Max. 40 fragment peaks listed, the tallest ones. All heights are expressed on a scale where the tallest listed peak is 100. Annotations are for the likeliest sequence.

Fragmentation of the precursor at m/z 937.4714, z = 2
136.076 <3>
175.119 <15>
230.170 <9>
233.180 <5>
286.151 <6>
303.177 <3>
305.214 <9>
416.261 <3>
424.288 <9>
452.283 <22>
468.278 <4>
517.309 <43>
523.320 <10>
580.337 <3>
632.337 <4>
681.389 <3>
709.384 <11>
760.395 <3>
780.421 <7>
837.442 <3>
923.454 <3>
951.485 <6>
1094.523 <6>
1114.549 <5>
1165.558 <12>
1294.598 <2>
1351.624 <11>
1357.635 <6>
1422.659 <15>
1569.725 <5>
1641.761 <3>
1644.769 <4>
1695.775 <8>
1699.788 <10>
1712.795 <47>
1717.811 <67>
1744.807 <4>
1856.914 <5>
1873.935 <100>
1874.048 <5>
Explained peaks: 175.119 (y1 +R), 303.177 (y2 +Q), 416.261 (y3 +I), 517.309 (y4 +T), 632.337 (y5 +D), 760.395 (y6 +Q), 923.454 (y7 +Y), 1094.523 (y9 +GN), 1165.558 (y10 +A), 1294.598 (y11 +E), 1351.624 (y12 +G), 1422.659 (y13 +A), 452.283 (b1 +[TMTpro]-F), 523.320 (b2 +A), 580.337 (b3 +G), 709.384 (b4 +E), 780.421 (b5 +A), 837.442 (b6 +G), 951.485 (b7 +N), 1114.549 (b8 +Y), 1357.635 (b10 +QD), 286.151 (y2-NH3), 424.288 (a1), 681.389 (a4), 1873.935 (parent), 136.076 (imm. Y), 305.214 (intact tag)
Best match: [TMTpro]-FAGEAGNYQDTIQR (99%)
Elemental formula: C75[13C]7H125N21[15N]2O27
Calculated monoisotopic mass: 1872.9291 Da
Mass error: -0.4 ppm
Matched intensity: 65%
Bond coverage: 13 of 13
Source protein: Desmin (DES, A0A9F2KTA2)
Residues: 345-358
Organism: Python bivittatus

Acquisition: The sample was sourced from Python bivittatus. Experimental condition: material: heart ventricle tissue; mixed: pooled feeding timepoints (TMT multiplex). The protease here was trypsin. Instrument: Q Exactive HF-X. Charge deconvolution was applied to those fragments whose charge was readable.